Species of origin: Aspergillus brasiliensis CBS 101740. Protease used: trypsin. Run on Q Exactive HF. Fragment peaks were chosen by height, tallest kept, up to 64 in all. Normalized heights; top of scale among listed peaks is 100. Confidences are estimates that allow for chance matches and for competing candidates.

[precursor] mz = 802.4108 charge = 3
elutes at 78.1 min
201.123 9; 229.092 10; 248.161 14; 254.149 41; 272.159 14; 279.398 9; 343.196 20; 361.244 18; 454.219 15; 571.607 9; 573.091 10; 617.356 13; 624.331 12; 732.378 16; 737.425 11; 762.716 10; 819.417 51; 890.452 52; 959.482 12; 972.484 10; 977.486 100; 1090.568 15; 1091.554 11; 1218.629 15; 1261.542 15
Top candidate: GTIAEGLLDESTGAISASDQQLTK
Posterior probability: 0.90
Runners-up: n/a
Share of listed intensity explained: 81% | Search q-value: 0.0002 | Measured neutral mass: 2404.211 Da | Order not fixed by the main ion series: G1-I3, E5-T12, G13-A14, T23-K24
Explained peaks:
* 201.123 = IS internal
* 248.161 = y2
* 254.149 = b3-H2O
* 272.159 = b3
* 343.196 = b4
* 361.244 = y3
* 617.356 = y5
* 624.331 = b7-H2O
* 732.378 = y6
* 737.425 = b8-H2O
* 819.417 = y7
* 890.452 = y8
* 959.482 = y9-H2O
* 977.486 = y9
* 1090.568 = y10
* 1218.629 = y12